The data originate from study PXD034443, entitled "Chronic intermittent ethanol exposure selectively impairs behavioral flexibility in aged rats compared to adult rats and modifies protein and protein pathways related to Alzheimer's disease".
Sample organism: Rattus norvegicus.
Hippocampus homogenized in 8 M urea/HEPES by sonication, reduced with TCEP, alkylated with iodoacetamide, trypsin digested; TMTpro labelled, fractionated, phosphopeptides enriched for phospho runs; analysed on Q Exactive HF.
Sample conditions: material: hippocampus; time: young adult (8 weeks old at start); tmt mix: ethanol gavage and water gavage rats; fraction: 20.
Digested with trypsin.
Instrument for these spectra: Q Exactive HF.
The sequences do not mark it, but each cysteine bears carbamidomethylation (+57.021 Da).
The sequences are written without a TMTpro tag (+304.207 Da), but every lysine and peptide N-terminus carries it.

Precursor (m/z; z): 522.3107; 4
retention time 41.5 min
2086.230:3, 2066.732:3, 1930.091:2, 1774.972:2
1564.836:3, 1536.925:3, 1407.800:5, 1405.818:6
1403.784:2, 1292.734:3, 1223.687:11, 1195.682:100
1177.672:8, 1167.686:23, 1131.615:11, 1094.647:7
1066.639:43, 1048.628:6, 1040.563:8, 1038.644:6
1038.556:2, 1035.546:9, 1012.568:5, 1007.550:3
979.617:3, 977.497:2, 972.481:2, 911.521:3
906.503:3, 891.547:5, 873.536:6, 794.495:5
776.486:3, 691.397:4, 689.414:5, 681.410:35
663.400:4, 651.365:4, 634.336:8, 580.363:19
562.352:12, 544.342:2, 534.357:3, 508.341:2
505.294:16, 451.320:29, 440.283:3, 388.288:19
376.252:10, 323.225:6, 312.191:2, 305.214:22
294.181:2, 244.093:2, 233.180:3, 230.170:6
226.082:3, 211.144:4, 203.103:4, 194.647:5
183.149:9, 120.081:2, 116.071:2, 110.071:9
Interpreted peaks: 451.32 = y1 +K, 580.36 = y2 +E, 681.41 = y3 +T, 794.50 = y4 +L, 891.55 = y5 +P, 376.25 = b1 +A, 505.29 = b2 +E, 634.34 = b3 +E, 1066.64 = b4 +K, 1195.68 = b5 +E, 1292.73 = b6 +P, 1405.82 = b7 +L, 562.35 = y2-H2O, 663.40 = y3-H2O, 776.49 = y4-H2O, 873.54 = y5-H2O, 1048.63 = b4-H2O, 1177.67 = b5-H2O, 1038.64 = a4, 1167.69 = a5, 2086.23 = precursor, 183.15 = internal PL-CO, 211.14 = internal PL, 294.18 = internal PLT-H2O, 312.19 = internal PLT, 691.40 = internal EEK, 305.21 = intact tag
Ranked matches: {"AEEKEPLTEK": "confident"}
Modified residues: only the fixed ones
Formula: C74[13C]21H159N15[15N]6O29
Mass error: -0.1 ppm
Cleavages seen: 9 of 9
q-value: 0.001
Precursor neutral mass: 2085.214 Da